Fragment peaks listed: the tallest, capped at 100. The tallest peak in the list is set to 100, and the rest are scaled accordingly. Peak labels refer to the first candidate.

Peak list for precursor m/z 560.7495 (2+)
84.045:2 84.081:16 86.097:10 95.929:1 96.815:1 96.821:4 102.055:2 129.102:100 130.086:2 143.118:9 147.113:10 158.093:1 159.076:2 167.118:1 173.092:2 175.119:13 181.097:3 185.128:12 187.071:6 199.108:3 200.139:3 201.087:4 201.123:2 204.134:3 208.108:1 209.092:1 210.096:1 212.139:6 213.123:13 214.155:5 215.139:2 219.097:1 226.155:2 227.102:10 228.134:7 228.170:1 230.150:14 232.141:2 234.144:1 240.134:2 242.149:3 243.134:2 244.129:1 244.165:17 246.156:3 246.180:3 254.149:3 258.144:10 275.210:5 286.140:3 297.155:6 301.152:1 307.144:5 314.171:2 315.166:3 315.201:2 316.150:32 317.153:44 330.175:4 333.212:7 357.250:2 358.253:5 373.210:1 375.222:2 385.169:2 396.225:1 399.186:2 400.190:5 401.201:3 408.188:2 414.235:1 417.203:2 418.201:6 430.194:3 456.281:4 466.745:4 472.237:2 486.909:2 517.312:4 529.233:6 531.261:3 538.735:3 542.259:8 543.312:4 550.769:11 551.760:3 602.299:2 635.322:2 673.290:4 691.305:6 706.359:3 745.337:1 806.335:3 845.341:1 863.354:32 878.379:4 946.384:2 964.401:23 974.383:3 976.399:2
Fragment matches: imm(E-18) at 84.045, imm(K-17) at 84.081, imm(E) at 102.055, a1 at 129.102, y1-17 at 130.086, y1 at 147.113, a2 at 230.150, b2-18 at 240.134, b2 at 258.144, b3-18 at 297.155, y2 at 307.144, b3 at 315.166, internal EPGT at 385.169, y3 at 408.188, b4 at 430.194, y6-18 at 673.290, y6 at 691.305, y7 at 806.335, y8-18 at 845.341, y8 at 863.354, y9-18 at 946.384, y9 at 964.401, b9 at 974.383
Best hit: (cam)-VTGDEPGTC(cam)K
ID confidence: 0.85
Share of listed intensity explained: 41%
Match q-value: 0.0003
Precursor neutral mass: 1119.484 Da

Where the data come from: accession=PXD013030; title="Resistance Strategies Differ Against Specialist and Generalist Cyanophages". Recorded for this sample: organism: Synechococcus; treatment: cyanophage infection. Protein digestion was performed with trypsin. Instrument and fragmentation method: Q Exactive, HCD.